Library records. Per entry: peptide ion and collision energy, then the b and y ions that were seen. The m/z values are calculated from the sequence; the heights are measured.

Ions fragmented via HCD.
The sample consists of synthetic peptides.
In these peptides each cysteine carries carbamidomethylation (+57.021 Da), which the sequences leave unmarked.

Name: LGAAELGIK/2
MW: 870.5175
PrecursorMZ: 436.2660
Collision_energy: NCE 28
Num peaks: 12
147.113 26 y1+
171.113 36 b2+
242.150 5 b3+
260.197 9 y2+
317.218 8 y3+
430.302 6 y4+
442.230 5 b5+
559.345 12 y5+
612.335 5 b7+
630.382 47 y6+
701.419 40 y7+
758.441 100 y8+

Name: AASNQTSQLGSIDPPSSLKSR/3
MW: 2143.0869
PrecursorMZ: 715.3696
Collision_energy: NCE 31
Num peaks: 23
143.081 11 b2+
175.119 8 y1+
230.114 4 b3+
344.156 5 b4+
387.727 8 y7++
390.246 2 y3+
436.253 100 y8++
472.215 3 b5+
493.767 5 y9++
593.825 4 y11++
622.336 9 y12++
677.394 5 y6+
678.878 5 y13++
774.447 19 y7+
786.423 11 y15++
788.353 4 b8+
836.947 15 y16++
871.500 64 y8+
900.976 3 y17++
957.998 3 y18++
986.527 14 y9+
1001.514 6 y19++
1243.664 4 y12+

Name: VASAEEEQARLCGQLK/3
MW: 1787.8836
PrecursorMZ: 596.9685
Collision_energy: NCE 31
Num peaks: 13
147.113 16 y1+
171.113 27 b2+
258.145 6 b3+
260.197 4 y2+
329.182 3 b4+
537.298 4 y9++
601.819 9 y10++
605.308 4 y5+
666.340 20 y11++
730.862 30 y12++
766.380 20 y13++
809.896 100 y14++
845.415 36 y15++

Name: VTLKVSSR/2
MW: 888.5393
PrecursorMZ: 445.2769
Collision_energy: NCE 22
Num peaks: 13
175.119 27 y1+
201.123 27 b2+
288.677 12 y5++
314.705 32 b6++
345.219 100 y6++
349.183 21 y3+
395.743 89 y7++
442.302 10 b4+
448.251 85 y4+
541.371 14 b5+
576.346 60 y5+
689.430 55 y6+
790.478 11 y7+

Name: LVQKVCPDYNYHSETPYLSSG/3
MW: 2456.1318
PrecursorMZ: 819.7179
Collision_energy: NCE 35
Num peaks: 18
163.071 100 y2+
213.160 36 b2+
250.103 40 y3+
341.218 49 b3+
363.187 3 y4+
469.313 18 b4+
568.382 57 b5+
623.304 6 y6+
728.412 25 b6+
759.364 6 b12++
802.880 17 b13++
867.401 13 b14++
917.925 20 b15++
940.492 6 b8+
966.451 4 b16++
1047.983 3 b17++
1217.598 7 b10+
1380.662 8 b11+

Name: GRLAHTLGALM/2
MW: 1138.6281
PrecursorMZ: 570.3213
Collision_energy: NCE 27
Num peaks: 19
150.058 5 y1+
214.130 1 b2+
263.142 12 y2+
318.682 6 b6++
375.224 4 b7++
391.201 2 y4+
398.251 2 b4+
403.735 29 b8++
439.254 100 b9++
495.796 44 b10++
504.285 2 y5+
535.310 8 b5+
605.333 2 y6+
636.358 4 b6+
742.392 2 y7+
749.442 8 b7+
806.463 4 b8+
877.500 21 b9+
990.584 4 b10+

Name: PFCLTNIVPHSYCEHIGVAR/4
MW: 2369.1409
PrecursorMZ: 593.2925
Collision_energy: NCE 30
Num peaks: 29
175.119 13 y1+
245.128 12 b2+
246.156 2 y2+
326.698 4 y6++
402.246 17 y4+
405.159 9 b3+
443.544 7 y11+++
475.895 30 y12+++
508.917 4 y13+++
515.330 7 y5+
518.243 9 b4+
552.766 4 y9++
596.282 15 y10++
619.280 11 b15+++
619.291 11 b5+
656.004 5 y17+++
664.812 25 y11++
709.347 8 y18+++
713.338 100 y12++
715.350 9 b12++
733.334 33 b6+
762.872 12 y13++
819.414 7 y14++
846.418 20 b7+
926.960 7 y16++
945.486 7 b8+
983.502 5 y17++
1191.557 11 y10+
1425.669 4 y12+

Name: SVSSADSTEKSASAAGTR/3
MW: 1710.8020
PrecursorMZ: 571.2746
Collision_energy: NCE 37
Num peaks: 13
175.119 14 y1+
187.108 43 b2+
333.188 10 y3+
562.294 40 y6+
583.294 21 y12++
633.331 34 y7+
676.326 32 y14++
719.842 26 y15++
720.363 100 y8+
763.358 96 y16++
848.458 37 y9+
977.501 29 y10+
1165.581 18 y12+